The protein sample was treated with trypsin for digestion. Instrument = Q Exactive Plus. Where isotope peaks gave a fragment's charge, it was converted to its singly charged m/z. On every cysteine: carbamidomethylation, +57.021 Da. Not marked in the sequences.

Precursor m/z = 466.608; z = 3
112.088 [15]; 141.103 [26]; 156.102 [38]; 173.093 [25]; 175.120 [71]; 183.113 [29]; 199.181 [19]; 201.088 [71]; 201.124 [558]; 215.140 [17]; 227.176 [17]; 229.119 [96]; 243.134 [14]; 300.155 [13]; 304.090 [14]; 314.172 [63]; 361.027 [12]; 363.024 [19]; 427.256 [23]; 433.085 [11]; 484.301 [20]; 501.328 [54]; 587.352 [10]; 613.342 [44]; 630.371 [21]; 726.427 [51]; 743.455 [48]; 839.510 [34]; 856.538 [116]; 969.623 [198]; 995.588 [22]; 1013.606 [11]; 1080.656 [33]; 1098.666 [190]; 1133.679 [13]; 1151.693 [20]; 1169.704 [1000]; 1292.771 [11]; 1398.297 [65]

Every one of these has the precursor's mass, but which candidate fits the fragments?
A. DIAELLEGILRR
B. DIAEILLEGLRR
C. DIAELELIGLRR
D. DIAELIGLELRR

Candidate B: DIAEILLEGLRR. Tally of matched b and y ions: 8 for A, 10 for B, 8 for C and 8 for D.

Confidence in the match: 99%
Ions assigned: y1 = 175.12, y4 = 501.33, y5 = 630.37, y6 = 743.46, y7 = 856.54, y8 = 969.62, y9 = 1098.67, y10 = 1169.70, b2 = 229.12, b3 = 300.16, y4-NH3 = 484.30, y5-NH3 = 613.34, y6-NH3 = 726.43, y7-NH3 = 839.51, y9-H2O = 1080.66, y10-H2O = 1151.69, a2 = 201.12, int. AE-CO = 173.09, int. IL-CO = 199.18, int. AE = 201.09, int. EI-CO = 215.14, int. IL = 227.18, int. EI = 243.13, int. IAE = 314.17, int. IAEI = 427.26, imm R-NH3 = 112.09